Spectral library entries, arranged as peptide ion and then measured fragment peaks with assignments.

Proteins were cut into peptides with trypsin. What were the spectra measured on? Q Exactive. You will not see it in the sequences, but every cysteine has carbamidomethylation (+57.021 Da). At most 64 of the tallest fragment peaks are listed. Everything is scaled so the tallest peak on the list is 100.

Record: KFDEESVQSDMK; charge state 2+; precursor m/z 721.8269
100.750 (Intensität 3)
101.071 (Intensität 7) (Imm-Q)
101.108 (Intensität 11) (a1)
102.056 (Intensität 11) (Imm-E)
104.053 (Intensität 15) (Imm-M)
113.738 (Intensität 3)
116.017 (Intensität 8)
120.081 (Intensität 20) (Imm-F)
129.103 (Intensität 100) (y1-18)
130.086 (Intensität 19) (y1-17)
133.043 (Intensität 86)
141.066 (Intensität 7)
147.113 (Intensität 26) (y1)
159.077 (Intensität 31)
175.119 (Intensität 24)
186.088 (Intensität 8)
187.072 (Intensität 24)
199.072 (Intensität 17)
203.103 (Intensität 3)
204.098 (Intensität 11)
204.737 (Intensität 24)
204.742 (Intensität 4)
204.746 (Intensität 3)
231.149 (Intensität 4)
238.082 (Intensität 4)
248.161 (Intensität 3)
256.093 (Intensität 18)
260.143 (Intensität 3) (y2-18)
262.086 (Intensität 16)
263.103 (Intensität 3)
272.070 (Intensität 3)
278.154 (Intensität 32) (y2)
288.203 (Intensität 21)
290.081 (Intensität 27)
319.122 (Intensität 5)
331.125 (Intensität 3) (QSD internal)
347.102 (Intensität 36)
347.117 (Intensität 8)
385.135 (Intensität 8)
391.198 (Intensität 4) (b3)
393.181 (Intensität 7) (y3)
417.246 (Intensität 3)
418.155 (Intensität 4)
480.213 (Intensität 12) (y4)
577.278 (Intensität 21)
591.244 (Intensität 4) (y5-17)
608.272 (Intensität 4) (y5)
703.401 (Intensität 4)
704.385 (Intensität 3)
707.340 (Intensität 3) (y6)
708.318 (Intensität 19)
794.373 (Intensität 4) (y7)
809.365 (Intensität 29)
849.422 (Intensität 9)
910.414 (Intensität 20)
923.413 (Intensität 9) (y8)
949.421 (Intensität 13)
967.435 (Intensität 78)
1052.454 (Intensität 4) (y9)
1078.464 (Intensität 9)
1096.477 (Intensität 42)
1165.499 (Intensität 10) (b10)
1167.486 (Intensität 24) (y10)
1314.552 (Intensität 17) (y11)
How sure: near certain, 99%

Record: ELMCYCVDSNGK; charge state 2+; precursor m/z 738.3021
102.056 (Intensität 7) (a1)
104.053 (Intensität 52) (Imm-M)
112.174 (Intensität 5)
113.731 (Intensität 8)
120.081 (Intensität 100)
129.066 (Intensität 22)
129.102 (Intensität 29) (y1-18)
129.400 (Intensität 7)
130.086 (Intensität 6) (y1-17)
133.043 (Intensität 42) (Imm-C(cam))
136.076 (Intensität 28) (Imm-Y)
147.113 (Intensität 23) (y1)
149.074 (Intensität 17)
157.133 (Intensität 6)
175.119 (Intensität 9)
176.424 (Intensität 5)
187.144 (Intensität 6)
197.129 (Intensität 10)
204.134 (Intensität 7) (y2)
204.829 (Intensität 43)
204.835 (Intensität 20)
204.840 (Intensität 19)
204.844 (Intensität 10)
215.139 (Intensität 66) (a2)
225.123 (Intensität 6) (b2-18)
232.112 (Intensität 17)
233.165 (Intensität 83)
240.098 (Intensität 23)
243.109 (Intensität 8)
243.134 (Intensität 53) (b2)
248.160 (Intensität 35)
252.885 (Intensität 5)
258.108 (Intensität 5)
261.160 (Intensität 28)
280.165 (Intensität 5)
292.078 (Intensität 10)
296.107 (Intensität 17)
318.177 (Intensität 6) (y3)
324.101 (Intensität 5)
342.178 (Intensität 8)
356.164 (Intensität 19) (b3-18)
359.193 (Intensität 8)
376.219 (Intensität 17)
405.210 (Intensität 22) (y4)
407.229 (Intensität 5)
424.246 (Intensität 5)
425.185 (Intensität 10)
453.209 (Intensität 8)
484.133 (Intensität 5) (CYC internal)
489.304 (Intensität 22)
520.237 (Intensität 24) (y5)
581.268 (Intensität 6)
588.372 (Intensität 18)
619.305 (Intensität 6) (y6)
769.354 (Intensität 5)
779.334 (Intensität 32) (y7)
830.472 (Intensität 24)
941.505 (Intensität 5)
942.398 (Intensität 19) (y8)
958.531 (Intensität 17)
1086.587 (Intensität 7)
1102.428 (Intensität 18) (y9)
1242.192 (Intensität 6)
1306.833 (Intensität 5)
How sure: near certain, 99%

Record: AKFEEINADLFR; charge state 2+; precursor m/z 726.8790
101.072 (Intensität 4)
102.056 (Intensität 4) (Imm-E)
104.053 (Intensität 1)
110.072 (Intensität 3)
120.081 (Intensität 13) (Imm-F)
129.102 (Intensität 100)
130.065 (Intensität 2)
130.086 (Intensität 1)
131.082 (Intensität 1)
136.076 (Intensität 6)
143.118 (Intensität 3)
147.113 (Intensität 4)
155.118 (Intensität 5)
159.092 (Intensität 4)
166.086 (Intensität 1)
171.113 (Intensität 1)
175.119 (Intensität 9) (y1)
182.129 (Intensität 4) (b2-18)
183.113 (Intensität 9) (b2-17)
187.072 (Intensität 1) (AD internal)
197.129 (Intensität 1)
200.140 (Intensität 30) (b2)
201.087 (Intensität 1)
215.140 (Intensität 3)
228.134 (Intensität 3) (IN internal)
229.118 (Intensität 1) (DL internal)
249.123 (Intensität 4) (FE-28 internal)
258.160 (Intensität 1)
260.197 (Intensität 1)
277.118 (Intensität 4) (FE internal)
304.166 (Intensität 6)
311.171 (Intensität 1)
322.187 (Intensität 3) (y2)
329.197 (Intensität 5) (b3-18)
338.182 (Intensität 3)
347.208 (Intensität 9) (b3)
351.167 (Intensität 3)
406.161 (Intensität 3) (FEE internal)
433.209 (Intensität 3)
435.272 (Intensität 13) (y3)
476.250 (Intensität 2) (b4)
550.299 (Intensität 3) (y4)
621.334 (Intensität 4) (y5)
735.379 (Intensität 16) (y6)
848.463 (Intensität 12) (y7)
869.508 (Intensität 3)
952.498 (Intensität 1)
953.503 (Intensität 4)
959.494 (Intensität 1) (y8-18)
977.506 (Intensität 16) (y8)
998.551 (Intensität 3)
1066.586 (Intensität 1)
1106.549 (Intensität 21) (y9)
1224.651 (Intensität 4)
1253.617 (Intensität 34) (y10)
How sure: near certain, 99%

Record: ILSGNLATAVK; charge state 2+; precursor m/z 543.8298
84.045 (Intensität 1)
84.081 (Intensität 4) (Imm-K-17)
86.097 (Intensität 100) (Imm-L/I)
87.056 (Intensität 1) (Imm-N)
102.056 (Intensität 1)
110.072 (Intensität 4)
113.732 (Intensität 1)
120.081 (Intensität 2)
129.102 (Intensität 4) (y1-18)
130.086 (Intensität 3) (y1-17)
136.076 (Intensität 3)
145.097 (Intensität 3) (AT-28 internal)
147.113 (Intensität 8) (y1)
155.082 (Intensität 2) (AT-18 internal)
173.092 (Intensität 1) (AT internal)
175.119 (Intensität 1)
187.144 (Intensität 3)
199.181 (Intensität 38) (a2)
201.124 (Intensität 3) (LS internal)
227.176 (Intensität 11) (b2)
236.041 (Intensität 3)
246.181 (Intensität 2) (y2)
259.104 (Intensität 1) (SGN internal)
304.329 (Intensität 2)
317.218 (Intensität 2) (y3)
418.266 (Intensität 5) (y4)
443.225 (Intensität 1)
455.262 (Intensität 8)
468.246 (Intensität 1) (b5-17)
489.304 (Intensität 4) (y5)
554.328 (Intensität 2)
580.272 (Intensität 1)
597.299 (Intensität 2)
773.451 (Intensität 4) (y8)
860.484 (Intensität 22) (y9)
973.569 (Intensität 4) (y10)
How sure: near certain, 99%

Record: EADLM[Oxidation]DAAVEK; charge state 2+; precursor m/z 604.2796
84.045 (Intensität 18) (Imm-E-18)
84.082 (Intensität 17) (Imm-K-17)
86.097 (Intensität 100) (Imm-L/I)
88.040 (Intensität 17) (Imm-D)
101.071 (Intensität 12)
102.056 (Intensität 24) (a1)
110.072 (Intensität 9)
112.051 (Intensität 2)
120.081 (Intensität 5)
129.103 (Intensität 31) (y1-18)
130.087 (Intensität 14) (y1-17)
131.082 (Intensität 6)
147.113 (Intensität 37) (y1)
152.057 (Intensität 6)
155.082 (Intensität 21)
159.077 (Intensität 10) (AD-28 internal)
161.092 (Intensität 3)
171.077 (Intensität 2)
173.092 (Intensität 35) (a2)
173.129 (Intensität 6)
175.119 (Intensität 6)
180.102 (Intensität 5)
183.077 (Intensität 25) (b2-18)
183.113 (Intensität 3)
187.072 (Intensität 6) (AD internal)
199.072 (Intensität 3)
201.087 (Intensität 13) (b2)
201.123 (Intensität 26) (DL-28 internal)
204.781 (Intensität 7)
204.787 (Intensität 12)
204.792 (Intensität 3)
226.155 (Intensität 2)
229.119 (Intensität 7) (DL internal)
240.135 (Intensität 7)
244.166 (Intensität 5)
258.108 (Intensität 12) (DAA internal)
258.145 (Intensität 27) (y2-18)
263.070 (Intensität 6) (M[Oxidation]D internal)
272.172 (Intensität 2)
276.155 (Intensität 27) (y2)
298.103 (Intensität 25) (b3-18)
300.156 (Intensität 2) (ADL internal)
303.177 (Intensität 2)
316.114 (Intensität 15) (b3)
334.107 (Intensität 3) (M[Oxidation]DA internal)
341.145 (Intensität 3)
357.177 (Intensität 6) (DAAV internal)
375.224 (Intensität 19) (y3)
376.154 (Intensität 6) (DLM[Oxidation] internal)
383.192 (Intensität 17)
405.144 (Intensität 8) (M[Oxidation]DAA internal)
411.187 (Intensität 9) (b4-18)
446.261 (Intensität 16) (y4)
517.298 (Intensität 19) (y5)
632.325 (Intensität 30) (y6)
633.255 (Intensität 7)
673.250 (Intensität 6) (b6-18)
715.362 (Intensität 18) (y7-64)
744.287 (Intensität 5) (b7-18)
779.361 (Intensität 26) (y7)
828.447 (Intensität 7) (y8-64)
892.442 (Intensität 2) (y8)
943.471 (Intensität 7) (y9-64)
1007.474 (Intensität 6) (y9)
How sure: near certain, 99%

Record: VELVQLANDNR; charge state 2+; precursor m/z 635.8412
100.744 (Intensität 7)
100.746 (Intensität 7)
101.072 (Intensität 20) (Imm-Q)
102.056 (Intensität 28) (Imm-E)
110.072 (Intensität 20)
113.731 (Intensität 7)
120.081 (Intensität 40)
129.066 (Intensität 6)
129.103 (Intensität 39)
129.401 (Intensität 5)
130.087 (Intensität 21)
136.076 (Intensität 83)
143.118 (Intensität 7)
147.113 (Intensität 46)
159.092 (Intensität 47)
173.129 (Intensität 17)
175.119 (Intensität 12) (y1)
183.114 (Intensität 6)
185.092 (Intensität 6)
185.165 (Intensität 22)
197.128 (Intensität 5)
201.123 (Intensität 37) (a2)
204.814 (Intensität 25)
204.820 (Intensität 38)
213.160 (Intensität 6)
228.135 (Intensität 10)
229.119 (Intensität 100) (b2)
233.096 (Intensität 5)
251.103 (Intensität 12)
258.145 (Intensität 5)
276.156 (Intensität 7)
279.098 (Intensität 23)
289.162 (Intensität 32) (y2)
289.182 (Intensität 5)
312.786 (Intensität 5)
333.192 (Intensität 26)
341.217 (Intensität 6) (LVQ internal)
342.202 (Intensität 40) (b3)
350.135 (Intensität 8)
358.008 (Intensität 5)
398.000 (Intensität 5)
518.232 (Intensität 9) (y4)
538.263 (Intensität 6)
589.269 (Intensität 28) (y5)
593.501 (Intensität 5)
619.953 (Intensität 5)
643.855 (Intensität 5)
670.606 (Intensität 5)
675.320 (Intensität 9)
702.354 (Intensität 35) (y6)
718.389 (Intensität 27)
803.478 (Intensität 12)
805.241 (Intensität 5)
830.412 (Intensität 34) (y7)
831.473 (Intensität 24)
929.478 (Intensität 21) (y8)
992.491 (Intensität 9)
994.538 (Intensität 5)
1042.567 (Intensität 10) (y9)
1043.555 (Intensität 7)
1067.575 (Intensität 6)
1209.314 (Intensität 5)
1275.281 (Intensität 5)
1311.307 (Intensität 5)
How sure: near certain, 99%